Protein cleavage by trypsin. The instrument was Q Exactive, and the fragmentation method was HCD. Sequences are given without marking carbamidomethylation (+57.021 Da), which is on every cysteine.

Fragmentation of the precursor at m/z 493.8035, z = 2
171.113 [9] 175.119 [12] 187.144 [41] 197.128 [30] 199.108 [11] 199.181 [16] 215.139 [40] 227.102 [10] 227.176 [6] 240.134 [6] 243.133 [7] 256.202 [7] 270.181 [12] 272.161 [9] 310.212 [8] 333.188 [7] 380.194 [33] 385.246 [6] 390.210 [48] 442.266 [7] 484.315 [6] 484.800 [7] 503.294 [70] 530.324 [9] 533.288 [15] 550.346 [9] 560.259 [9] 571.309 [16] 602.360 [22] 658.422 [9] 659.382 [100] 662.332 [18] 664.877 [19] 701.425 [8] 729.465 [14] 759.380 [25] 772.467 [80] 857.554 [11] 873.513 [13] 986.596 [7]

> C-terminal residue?
The residue is arginine (R).

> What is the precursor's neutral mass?
From (m/z − 1.00728) × 2 we get 985.592 Da.

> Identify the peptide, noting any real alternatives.
1) LTLGVIGTGR (0.99)

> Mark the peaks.
659.382 y7, 772.467 y8, 503.294 y5, 390.210 y4, 187.144 a2, 215.139 b2, 197.128 b2-H2O, 602.360 y6, 873.513 y9, 270.181 internal LGV, 175.119 y1, 171.113 internal LG, 272.161 internal TLG, 310.212 b3-H2O, 484.800 parent-H2O^2, 333.188 y3, 986.596 parent, 385.246 b4, 484.315 b5

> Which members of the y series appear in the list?
y1, y3, y4, y5, y6, y7, y8 and y9.

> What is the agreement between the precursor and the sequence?
theoretical_mz=493.8033; error=+0.4 ppm.

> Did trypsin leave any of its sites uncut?
Zero missed sites.